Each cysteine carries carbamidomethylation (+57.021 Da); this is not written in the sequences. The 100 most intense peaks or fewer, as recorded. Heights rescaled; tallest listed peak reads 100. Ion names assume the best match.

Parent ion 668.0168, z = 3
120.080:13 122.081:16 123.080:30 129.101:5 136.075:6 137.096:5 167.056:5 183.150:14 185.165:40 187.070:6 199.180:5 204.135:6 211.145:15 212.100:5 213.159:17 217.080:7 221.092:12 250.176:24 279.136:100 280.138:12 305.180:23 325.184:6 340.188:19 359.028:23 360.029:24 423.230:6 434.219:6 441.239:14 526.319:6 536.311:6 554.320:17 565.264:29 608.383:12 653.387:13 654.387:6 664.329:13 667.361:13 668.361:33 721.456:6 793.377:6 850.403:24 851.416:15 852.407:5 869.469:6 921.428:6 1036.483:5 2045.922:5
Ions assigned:
ion	m/z
a2	185.165
y5	565.264
y8	850.403
y3	305.180
PLE internal	340.188
b2	213.159
PLETL internal	554.320
y6	664.329
b6	653.387
y4	434.219
y2	204.135
b6 M+1	654.387
y9	921.428
y7	793.377
y1-18	129.101
Suggested sequence: VLPLETLVTDAGEVMETGK 99%
PTMs: none
Formula: C87H148N20O31S
Calculated monoisotopic mass: 2001.0340 Da
Error: -2.7 ppm
Intensity explained: 33%
Species: Rattus norvegicus
Neutral mass: 2001.029 Da

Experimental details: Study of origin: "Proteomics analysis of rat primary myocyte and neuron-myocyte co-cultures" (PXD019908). Sample species: Rattus norvegicus. Conditions of this sample: material: neonatal cardiomyocyte and sympathetic neuron co-culture cells; treatment: co-culture with sympathetic stellate neurons. Protein digestion was performed with trypsin. Data acquired on Q Exactive.